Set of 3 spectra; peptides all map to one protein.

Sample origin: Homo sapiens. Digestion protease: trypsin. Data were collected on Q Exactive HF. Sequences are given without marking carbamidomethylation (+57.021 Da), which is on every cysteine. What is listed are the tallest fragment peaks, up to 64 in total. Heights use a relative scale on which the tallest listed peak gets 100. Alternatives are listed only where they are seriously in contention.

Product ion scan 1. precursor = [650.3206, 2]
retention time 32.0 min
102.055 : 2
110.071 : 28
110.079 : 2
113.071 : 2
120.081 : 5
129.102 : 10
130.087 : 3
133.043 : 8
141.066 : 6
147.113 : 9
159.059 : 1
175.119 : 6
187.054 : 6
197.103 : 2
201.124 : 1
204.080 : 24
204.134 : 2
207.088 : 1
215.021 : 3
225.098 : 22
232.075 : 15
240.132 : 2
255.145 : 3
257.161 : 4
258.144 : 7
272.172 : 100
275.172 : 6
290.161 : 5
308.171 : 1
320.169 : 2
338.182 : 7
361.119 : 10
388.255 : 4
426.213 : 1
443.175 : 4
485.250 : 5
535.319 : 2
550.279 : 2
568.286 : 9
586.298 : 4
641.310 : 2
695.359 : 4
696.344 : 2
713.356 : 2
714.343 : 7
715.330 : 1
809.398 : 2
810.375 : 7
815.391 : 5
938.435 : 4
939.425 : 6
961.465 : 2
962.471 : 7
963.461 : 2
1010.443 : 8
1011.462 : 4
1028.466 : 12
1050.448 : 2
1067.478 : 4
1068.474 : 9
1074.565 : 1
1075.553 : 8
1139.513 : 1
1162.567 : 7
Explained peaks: {"102.055": "E immonium", "110.071": "H immonium", "120.081": "F immonium", "175.119": "y1", "197.103": "a2", "201.124": "internal-SI", "207.088": "b2-H2O", "225.098": "b2", "255.145": "y2-NH3", "272.172": "y2", "320.169": "b3-H2O", "338.182": "b3", "443.175": "internal-PETN(deam)", "485.250": "b4", "568.286": "b5-H2O", "586.298": "b5", "641.310": "prec-H2O^2", "714.343": "y6", "815.391": "y7", "1028.466": "b9", "1162.567": "y10"}
Leading candidate: HSIFTPETN(deam)PR
Posterior probability: 99%
Competing matches: none found

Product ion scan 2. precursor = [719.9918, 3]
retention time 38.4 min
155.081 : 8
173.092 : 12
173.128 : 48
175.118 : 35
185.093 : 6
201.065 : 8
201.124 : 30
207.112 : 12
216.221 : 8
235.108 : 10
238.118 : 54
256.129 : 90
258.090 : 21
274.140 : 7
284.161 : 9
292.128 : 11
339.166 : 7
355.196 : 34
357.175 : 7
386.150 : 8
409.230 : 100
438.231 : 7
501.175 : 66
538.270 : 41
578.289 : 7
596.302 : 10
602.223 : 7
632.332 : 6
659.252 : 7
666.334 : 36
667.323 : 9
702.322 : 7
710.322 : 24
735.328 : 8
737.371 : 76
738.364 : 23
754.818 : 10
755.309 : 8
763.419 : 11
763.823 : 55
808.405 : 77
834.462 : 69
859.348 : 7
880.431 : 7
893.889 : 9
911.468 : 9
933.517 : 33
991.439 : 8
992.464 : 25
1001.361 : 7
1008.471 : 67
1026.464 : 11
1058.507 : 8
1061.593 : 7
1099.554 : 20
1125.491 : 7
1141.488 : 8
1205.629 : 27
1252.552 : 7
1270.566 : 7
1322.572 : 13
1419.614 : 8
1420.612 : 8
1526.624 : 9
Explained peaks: {"155.081": "b2-H2O", "173.092": "b2", "173.128": "internal-TV-CO", "175.118": "y1", "201.124": "internal-TV", "256.129": "b3-H2O", "258.090": "internal-PC", "274.140": "b3", "355.196": "b4-H2O", "357.175": "internal-TGTP", "386.150": "internal-PCQ", "409.230": "y3", "501.175": "internal-PCQD", "538.270": "y4", "632.332": "b7", "666.334": "y5", "737.371": "y6", "754.818": "y12-H2O^2", "755.309": "y12-NH3^2", "763.823": "y12^2", "808.405": "y7", "1008.471": "y8-H2O", "1026.464": "y8", "1141.488": "y9", "1252.552": "y10-NH3", "1526.624": "y12"}
Leading candidate: ATTVTGTPCQDW(diox)AAQEPHR
Posterior probability: 90%
Competing matches: none found

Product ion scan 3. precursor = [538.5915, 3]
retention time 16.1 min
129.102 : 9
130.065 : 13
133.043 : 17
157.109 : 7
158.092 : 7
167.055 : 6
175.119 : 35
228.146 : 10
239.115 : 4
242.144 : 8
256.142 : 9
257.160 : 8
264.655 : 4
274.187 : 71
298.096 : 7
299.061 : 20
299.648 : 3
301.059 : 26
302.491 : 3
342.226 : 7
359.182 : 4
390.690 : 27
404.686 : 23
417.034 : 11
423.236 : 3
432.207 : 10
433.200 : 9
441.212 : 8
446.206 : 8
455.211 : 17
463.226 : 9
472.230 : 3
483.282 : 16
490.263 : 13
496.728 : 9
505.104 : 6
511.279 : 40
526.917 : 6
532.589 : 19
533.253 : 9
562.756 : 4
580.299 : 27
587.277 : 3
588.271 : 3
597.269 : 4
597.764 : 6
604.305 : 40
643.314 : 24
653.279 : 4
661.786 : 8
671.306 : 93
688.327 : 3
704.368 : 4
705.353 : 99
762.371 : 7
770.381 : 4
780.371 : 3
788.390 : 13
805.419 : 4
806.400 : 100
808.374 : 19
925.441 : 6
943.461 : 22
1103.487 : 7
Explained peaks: {"133.043": "C(cam) immonium", "157.109": "y1-H2O", "158.092": "y1-NH3", "175.119": "y1", "228.146": "b2", "239.115": "internal-HT", "256.142": "b4^2", "257.160": "y2-NH3", "274.187": "y2", "298.096": "internal-CH", "404.686": "b6^2", "446.206": "b7-H2O^2", "455.211": "b7^2", "463.226": "y8-H2O^2", "472.230": "y8^2", "483.282": "a4", "490.263": "y4", "496.728": "b8-H2O^2", "511.279": "b4", "532.589": "prec-H2O^3", "562.756": "b9^2", "587.277": "y5-NH3", "597.269": "b10-H2O^2", "597.764": "b10-NH3^2", "604.305": "y5", "643.314": "a5", "661.786": "b11-H2O^2", "671.306": "b5", "688.327": "y6-NH3", "705.353": "y6", "780.371": "a6", "788.390": "y7-H2O", "806.400": "y7", "808.374": "b6", "925.441": "y8-H2O", "943.461": "y8", "1103.487": "y9"}
Leading candidate: RAPWCHTTNSQ(deam)VR
Posterior probability: 98%
Competing matches: none found

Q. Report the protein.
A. Plasminogen (PLG, P00747).

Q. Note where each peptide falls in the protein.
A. RAPWCHTTNSQVR (331-343), ATTVTGTPCQDWAAQEPHR (494-512), HSIFTPETNPR (513-523).

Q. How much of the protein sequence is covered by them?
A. 43 of 810 residues, which is 5%.